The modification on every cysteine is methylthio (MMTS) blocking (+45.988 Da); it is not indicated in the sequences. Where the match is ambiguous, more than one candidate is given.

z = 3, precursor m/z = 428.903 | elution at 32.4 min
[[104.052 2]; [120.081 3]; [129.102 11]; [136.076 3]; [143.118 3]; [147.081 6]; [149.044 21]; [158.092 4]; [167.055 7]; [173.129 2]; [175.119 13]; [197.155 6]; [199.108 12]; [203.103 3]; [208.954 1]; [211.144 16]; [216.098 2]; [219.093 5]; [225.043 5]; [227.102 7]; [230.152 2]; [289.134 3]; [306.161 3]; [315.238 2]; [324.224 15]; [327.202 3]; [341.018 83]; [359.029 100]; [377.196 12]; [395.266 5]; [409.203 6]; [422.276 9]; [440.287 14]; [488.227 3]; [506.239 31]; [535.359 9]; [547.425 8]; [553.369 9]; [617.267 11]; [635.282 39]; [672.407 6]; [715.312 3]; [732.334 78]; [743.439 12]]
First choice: KTPLLPEEAMR
P(correct): 0.99
Calculated mass: 1283.6908 Da
Share of listed intensity explained: 47%
Backbone bonds with an ion: 9 of 10
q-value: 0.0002
Precursor neutral mass: 1283.687 Da
Order not fixed by the main ion series: K1-T2
Fragment ions:
ion	m/z
y1	175.12
y2	306.16
y3	377.20
y4	506.24
y5	635.28
y6	732.33
b2	230.15
b3	327.20
b4	440.29
b5	553.37
y1-NH3	158.09
y2-NH3	289.13
y4-H2O	488.23
y5-H2O	617.27
y6-NH3	715.31
b4-H2O	422.28
b5-H2O	535.36
TP internal	199.11
PL internal	211.14
PE internal	227.10
Imm-M	104.05

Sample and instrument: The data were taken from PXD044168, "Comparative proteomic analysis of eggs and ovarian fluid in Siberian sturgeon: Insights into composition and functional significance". The sample material stems from Acipenser baerii. Protease for the digest: trypsin. Analysis was carried out on Orbitrap Exploris 480.